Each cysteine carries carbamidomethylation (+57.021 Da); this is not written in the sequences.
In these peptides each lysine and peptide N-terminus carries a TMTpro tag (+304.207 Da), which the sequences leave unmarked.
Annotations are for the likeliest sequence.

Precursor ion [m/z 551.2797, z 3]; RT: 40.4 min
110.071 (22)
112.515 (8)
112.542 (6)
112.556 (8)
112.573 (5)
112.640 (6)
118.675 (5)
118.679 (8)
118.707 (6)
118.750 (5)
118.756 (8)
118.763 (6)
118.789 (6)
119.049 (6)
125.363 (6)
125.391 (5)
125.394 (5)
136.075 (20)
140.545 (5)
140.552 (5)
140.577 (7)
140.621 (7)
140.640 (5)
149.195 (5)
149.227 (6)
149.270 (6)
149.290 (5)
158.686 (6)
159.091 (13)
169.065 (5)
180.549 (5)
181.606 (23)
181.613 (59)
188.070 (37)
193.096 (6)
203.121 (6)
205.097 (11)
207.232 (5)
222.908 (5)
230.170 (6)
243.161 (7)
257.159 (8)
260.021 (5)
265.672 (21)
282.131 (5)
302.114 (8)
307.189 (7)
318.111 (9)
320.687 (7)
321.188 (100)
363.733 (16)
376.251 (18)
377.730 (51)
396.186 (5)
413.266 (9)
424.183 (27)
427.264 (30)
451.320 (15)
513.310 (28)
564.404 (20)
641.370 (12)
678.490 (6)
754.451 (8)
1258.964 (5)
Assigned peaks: 321.188 b3++, 377.730 b4++, 427.264 b5++, 513.310 b2+, 110.071 imm(H), 136.075 imm(Y), 376.251 b1+, 159.091 imm(W), 641.370 b3+, 205.097 y1+, 318.111 internal-MEG, 754.451 b4+, 257.159 b2++, 302.114 y2-NH3+
Ranked matches:
* AHQLVMEGYNW - confident, 99%
Modified residues: only the fixed ones
Precursor neutral mass: 1650.817 Da
Specificity: one end was not made by the enzyme
Residues the ladder does not order: M6-N10

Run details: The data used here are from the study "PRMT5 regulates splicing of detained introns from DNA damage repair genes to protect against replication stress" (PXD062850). Biological source: Homo sapiens. Conditions of this sample: material: Merkel cell carcinoma cells. Proteins were cut into peptides with trypsin. Acquired on Orbitrap Eclipse with HCD.